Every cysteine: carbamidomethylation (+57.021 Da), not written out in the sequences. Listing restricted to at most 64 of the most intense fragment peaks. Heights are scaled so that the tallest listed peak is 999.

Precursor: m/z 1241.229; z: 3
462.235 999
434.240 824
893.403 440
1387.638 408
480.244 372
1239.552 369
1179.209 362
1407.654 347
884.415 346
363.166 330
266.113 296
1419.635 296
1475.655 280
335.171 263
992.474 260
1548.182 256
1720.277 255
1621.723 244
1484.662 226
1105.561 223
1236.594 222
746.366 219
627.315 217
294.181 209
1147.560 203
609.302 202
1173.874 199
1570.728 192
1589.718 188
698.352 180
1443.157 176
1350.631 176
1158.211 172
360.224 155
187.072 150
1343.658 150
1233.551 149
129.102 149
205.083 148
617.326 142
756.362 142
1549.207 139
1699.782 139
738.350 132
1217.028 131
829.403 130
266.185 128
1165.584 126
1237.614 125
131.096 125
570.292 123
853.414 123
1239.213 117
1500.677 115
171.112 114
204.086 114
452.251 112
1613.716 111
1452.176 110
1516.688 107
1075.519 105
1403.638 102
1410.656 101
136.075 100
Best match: EGPPVFEQPEM[Oxidation]TYEKLMEYGNMLVM[Oxidation]EQENVK
Match confidence: 0.50
Could also be: EGPPVFEQPEMTYEKLM[Oxidation]EYGNMLVM[Oxidation]EQENVK (0.45)
These differ only in where the modification sits.
Source protein: Ribulose bisphosphate carboxylase/oxygenase activase, chloroplastic (RCA, P10896)
Location: 378-408
Taxon: Arabidopsis thaliana
Ions assigned for the leading candidate:
360.224  y3
617.326  y5
746.366  y6
893.403  y7
992.474  y8
1105.561  y9
1236.594  y10
1350.631  y11
1407.654  y12
1570.728  y13
1699.782  y14
1419.635  y23^2+
1548.182  y25^2+
1621.723  y26^2+
1179.209  y29^3+
187.072  b2
480.244  b5
627.315  b6
756.362  b7
884.415  b8
129.102  y1-H2O
829.403  y7-CH4SO
1343.658  y12-CH4SO
1387.638  y23-CH4SO^2+
1589.718  y26-CH4SO^2+
266.113  b3-H2O
363.166  b4-H2O
462.235  b5-H2O
609.302  b6-H2O
738.350  b7-H2O
1239.552  b11-H2O
452.251  a5
294.181  int(PPV)
570.292  int(PPVFE)
698.352  int(PPVFEQ)
136.075  imm Y
1237.614  y10 isotope

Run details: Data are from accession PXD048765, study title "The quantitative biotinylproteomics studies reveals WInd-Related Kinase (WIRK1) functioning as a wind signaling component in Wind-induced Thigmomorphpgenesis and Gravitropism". The sample was prepared from Arabidopsis thaliana. Experimental condition: material: aerial parts; treatment: wind 4 m/s for 5 min; genotype: MKK1-TurboID transgenic. Instrument used: Orbitrap Fusion Lumos.